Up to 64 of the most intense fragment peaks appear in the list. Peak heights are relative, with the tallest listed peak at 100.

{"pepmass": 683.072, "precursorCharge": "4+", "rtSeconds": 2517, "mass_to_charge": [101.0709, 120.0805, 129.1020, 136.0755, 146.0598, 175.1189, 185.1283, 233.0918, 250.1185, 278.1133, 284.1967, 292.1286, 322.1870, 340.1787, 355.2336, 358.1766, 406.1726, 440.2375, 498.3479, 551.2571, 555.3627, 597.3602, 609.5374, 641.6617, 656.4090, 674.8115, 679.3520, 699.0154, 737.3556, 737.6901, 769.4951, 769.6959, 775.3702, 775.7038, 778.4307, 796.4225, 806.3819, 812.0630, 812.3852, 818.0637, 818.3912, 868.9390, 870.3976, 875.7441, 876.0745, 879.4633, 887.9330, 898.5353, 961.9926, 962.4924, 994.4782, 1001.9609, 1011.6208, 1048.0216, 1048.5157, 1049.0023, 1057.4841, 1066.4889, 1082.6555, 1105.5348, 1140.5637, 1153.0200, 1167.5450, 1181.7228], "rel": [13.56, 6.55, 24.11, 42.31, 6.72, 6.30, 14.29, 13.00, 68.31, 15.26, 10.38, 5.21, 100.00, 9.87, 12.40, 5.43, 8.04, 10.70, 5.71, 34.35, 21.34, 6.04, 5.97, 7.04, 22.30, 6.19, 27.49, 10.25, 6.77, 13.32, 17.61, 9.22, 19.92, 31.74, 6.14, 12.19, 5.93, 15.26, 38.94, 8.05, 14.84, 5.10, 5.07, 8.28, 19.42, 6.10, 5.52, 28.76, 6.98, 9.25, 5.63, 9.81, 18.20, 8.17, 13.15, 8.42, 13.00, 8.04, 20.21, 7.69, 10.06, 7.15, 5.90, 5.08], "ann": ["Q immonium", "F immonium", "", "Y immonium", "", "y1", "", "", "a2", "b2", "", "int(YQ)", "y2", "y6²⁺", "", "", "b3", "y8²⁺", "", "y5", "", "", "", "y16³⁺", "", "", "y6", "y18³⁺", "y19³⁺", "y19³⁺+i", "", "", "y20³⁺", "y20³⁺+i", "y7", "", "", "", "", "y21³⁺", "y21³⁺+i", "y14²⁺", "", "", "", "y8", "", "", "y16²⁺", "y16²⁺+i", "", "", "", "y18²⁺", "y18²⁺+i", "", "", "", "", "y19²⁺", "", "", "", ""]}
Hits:
* NYQNDGDSVYRLFYDTVKGGDFR	0.99
Theoretical neutral mass: 2728.2518 Da
Explained intensity: 55%
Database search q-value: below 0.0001
From protein: succinate dehydrogenase (Amuc_0985, B2UQS9)
Protein positions: 93-115
Organism: Akkermansia muciniphila
Another precursor seems to contribute: IAVALELTGPLLR, charge 2, m/z 683.43; its peaks: 185.13 (b2), 284.20 (b3), 355.23 (b4), 555.36 (y5), 597.36 (b6), 656.41 (y6), 769.50 (y7), 898.54 (y8), 1011.62 (y9), 1082.66 (y10), 1181.72 (y11)

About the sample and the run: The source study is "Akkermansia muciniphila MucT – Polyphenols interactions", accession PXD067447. This one is from Akkermansia muciniphila ATCC BAA-835. Recorded for this sample: strain: MucT (ATCC BAA-835); material: cells; medium: basal medium; treatment: vehicle control; time: 21 h. The proteins underwent trypsin digestion. Run on Orbitrap Exploris 480, fragmented with HCD.